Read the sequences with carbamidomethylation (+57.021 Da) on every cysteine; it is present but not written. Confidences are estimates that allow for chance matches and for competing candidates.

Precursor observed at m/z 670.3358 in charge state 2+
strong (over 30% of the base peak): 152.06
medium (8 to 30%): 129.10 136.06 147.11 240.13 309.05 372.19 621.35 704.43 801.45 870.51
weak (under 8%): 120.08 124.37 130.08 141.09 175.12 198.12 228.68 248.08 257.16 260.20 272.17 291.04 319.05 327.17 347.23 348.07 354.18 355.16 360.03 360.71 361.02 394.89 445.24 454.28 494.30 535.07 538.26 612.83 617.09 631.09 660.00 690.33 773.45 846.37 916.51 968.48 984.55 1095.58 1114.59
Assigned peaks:
147.11: y1 +K
260.20: y2 +I
347.23: y3 +S
494.30: y4 +F
704.43: y6 +PL
968.48: y8 +PS[Phospho]
372.19: b3 +KEN
846.37: b7
129.10: y1-H2O
130.08: y1-NH3
773.45: y7-H3PO4
870.51: y8-H3PO4
984.55: y9-H3PO4
240.13: b2-H2O
354.18: b3-H2O
355.16: b3-NH3
538.26: b5-H3PO4
1095.58: b10-H3PO4
621.35: prec-H3PO4++
445.24: int. PLFS
120.08: immonium F
Possible identities: {"KENPS[Phospho]PLFSIK": "almost certain, 99%"}
PTMs: phosphorylation on S5 | Formula: C58H95N14O20P | Theoretical neutral mass: 1338.6585 Da | Error: -1.1 ppm | Bond coverage: 6 of 10 | Precursor neutral mass: 1338.657 Da | Stretches of unproven order: K1-N3, P4-S5, P6-L7

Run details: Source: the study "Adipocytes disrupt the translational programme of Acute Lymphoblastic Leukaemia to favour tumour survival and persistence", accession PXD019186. The material is from Homo sapiens. The protein sample was treated with trypsin for digestion. MS used: Q Exactive.